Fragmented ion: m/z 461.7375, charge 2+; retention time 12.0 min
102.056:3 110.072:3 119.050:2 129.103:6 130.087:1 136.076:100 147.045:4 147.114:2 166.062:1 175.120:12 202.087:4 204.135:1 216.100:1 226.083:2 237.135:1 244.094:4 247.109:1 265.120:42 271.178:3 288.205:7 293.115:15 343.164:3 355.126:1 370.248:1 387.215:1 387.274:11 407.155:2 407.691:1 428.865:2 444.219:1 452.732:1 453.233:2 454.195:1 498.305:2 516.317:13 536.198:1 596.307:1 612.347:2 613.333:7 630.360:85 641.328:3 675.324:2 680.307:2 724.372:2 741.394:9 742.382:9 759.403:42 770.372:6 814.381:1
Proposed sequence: YENEVIR (99%)
Monoisotopic mass: 921.4556 Da
Precursor mass error: +5.3 ppm
Share of listed intensity explained: 87%
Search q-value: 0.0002
Source protein: Large ribosomal subunit protein uL6 (rplF, A0A4P6HSQ8)
Residues: 163-169
Order taken from the database: none
Marked peaks: 175.12 y1+, 288.21 y2+, 387.27 y3+, 516.32 y4+, 630.36 y5+, 759.40 y6+, 293.12 b2+, 407.16 b3+, 536.20 b4+, 271.18 y2-NH3+, 370.25 y3-NH3+, 498.31 y4-H2O+, 612.35 y5-H2O+, 613.33 y5-NH3+, 741.39 y6-H2O+, 742.38 y6-NH3+, 265.12 a2+, 452.73 precursor-H2O++, 216.10 internal EN-CO, 226.08 internal EN-H2O, 244.09 internal EN, 343.16 internal NEV, 102.06 immonium E, 136.08 immonium Y

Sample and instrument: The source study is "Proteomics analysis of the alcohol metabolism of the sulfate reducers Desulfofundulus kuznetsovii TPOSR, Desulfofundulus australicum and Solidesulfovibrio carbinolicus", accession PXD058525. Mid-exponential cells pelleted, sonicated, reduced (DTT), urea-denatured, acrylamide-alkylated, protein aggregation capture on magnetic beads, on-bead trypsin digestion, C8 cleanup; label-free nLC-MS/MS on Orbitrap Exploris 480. Conditions of this sample: material: cells; genotype: wild type; treatment: electron donor: ethanol; dose: 20 mM; medium: sulfate basal medium with cobalt and vitamin B12; time: mid-exponential phase. The protease used was trypsin. MS instrument: Orbitrap Exploris 480 | fragmentation: HCD.